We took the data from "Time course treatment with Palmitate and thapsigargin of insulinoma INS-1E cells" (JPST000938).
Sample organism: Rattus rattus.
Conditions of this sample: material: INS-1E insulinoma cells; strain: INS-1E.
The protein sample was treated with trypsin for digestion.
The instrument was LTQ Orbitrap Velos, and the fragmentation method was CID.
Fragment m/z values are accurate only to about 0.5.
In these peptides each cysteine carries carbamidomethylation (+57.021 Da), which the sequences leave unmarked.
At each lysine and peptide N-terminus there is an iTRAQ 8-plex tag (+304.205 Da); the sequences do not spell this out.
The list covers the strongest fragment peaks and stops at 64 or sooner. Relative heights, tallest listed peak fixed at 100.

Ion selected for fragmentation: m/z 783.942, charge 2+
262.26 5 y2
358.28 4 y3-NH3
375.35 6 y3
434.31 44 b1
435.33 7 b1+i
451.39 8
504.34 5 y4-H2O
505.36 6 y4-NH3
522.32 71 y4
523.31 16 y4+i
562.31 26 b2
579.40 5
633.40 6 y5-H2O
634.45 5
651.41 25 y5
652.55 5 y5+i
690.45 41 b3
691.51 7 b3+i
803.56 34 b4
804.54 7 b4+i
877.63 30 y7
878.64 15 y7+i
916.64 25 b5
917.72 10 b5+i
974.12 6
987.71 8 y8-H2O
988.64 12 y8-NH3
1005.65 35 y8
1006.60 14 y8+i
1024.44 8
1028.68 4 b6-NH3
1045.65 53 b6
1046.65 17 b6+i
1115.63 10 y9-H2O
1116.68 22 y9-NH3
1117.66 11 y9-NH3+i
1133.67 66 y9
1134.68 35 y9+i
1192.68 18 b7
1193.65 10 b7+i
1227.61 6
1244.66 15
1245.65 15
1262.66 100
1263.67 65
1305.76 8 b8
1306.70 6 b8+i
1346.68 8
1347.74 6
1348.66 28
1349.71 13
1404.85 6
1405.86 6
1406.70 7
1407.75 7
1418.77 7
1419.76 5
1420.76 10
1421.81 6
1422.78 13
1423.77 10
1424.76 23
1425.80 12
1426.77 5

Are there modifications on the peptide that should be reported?
No modifications to list.

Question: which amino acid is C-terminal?
Arginine, written R.

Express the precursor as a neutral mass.
The m/z less the proton mass (1.00728), all multiplied by 2, is 1565.869 Da.

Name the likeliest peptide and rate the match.
EQQLLEFLSR (0.99)

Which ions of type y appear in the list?
y2, y3, y4, y5, y7, y8 and y9.

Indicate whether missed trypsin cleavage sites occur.
No.

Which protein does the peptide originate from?
Tetratricopeptide repeat protein 5 (Ttc5, Q5BK48, Rattus norvegicus), residues 264 to 273.